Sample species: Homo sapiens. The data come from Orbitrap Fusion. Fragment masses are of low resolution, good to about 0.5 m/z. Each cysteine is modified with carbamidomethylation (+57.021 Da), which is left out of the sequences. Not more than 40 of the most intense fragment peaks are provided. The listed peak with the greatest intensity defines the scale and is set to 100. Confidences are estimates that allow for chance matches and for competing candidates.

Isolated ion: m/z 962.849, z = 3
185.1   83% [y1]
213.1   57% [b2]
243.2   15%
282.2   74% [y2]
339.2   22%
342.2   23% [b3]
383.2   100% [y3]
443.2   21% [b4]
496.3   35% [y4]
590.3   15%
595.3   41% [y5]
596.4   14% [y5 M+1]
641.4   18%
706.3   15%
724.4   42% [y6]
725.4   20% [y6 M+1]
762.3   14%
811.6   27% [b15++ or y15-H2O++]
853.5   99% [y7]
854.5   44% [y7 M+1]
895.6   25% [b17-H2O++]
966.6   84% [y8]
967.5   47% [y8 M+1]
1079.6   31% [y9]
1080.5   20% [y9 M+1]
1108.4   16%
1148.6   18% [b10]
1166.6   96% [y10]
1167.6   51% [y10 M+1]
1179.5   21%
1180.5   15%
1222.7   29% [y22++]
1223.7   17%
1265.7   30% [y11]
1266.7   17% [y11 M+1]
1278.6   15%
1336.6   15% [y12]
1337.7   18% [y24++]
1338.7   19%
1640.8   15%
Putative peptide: VLETPQEIHTVSSEAVSLLEEVITPR[Label:13C(6)15N(4)] (99%)
Molecular formula: C120[13C]6H210N28[15N]4O44; Calculated mass: 2885.5261 Da; Matched intensity: 84%; From protein: RNA cytidine acetyltransferase (NAT10, Q9H0A0); Species: Homo sapiens; Residues the ladder does not order: V1-L2, P5-T10, V11-E14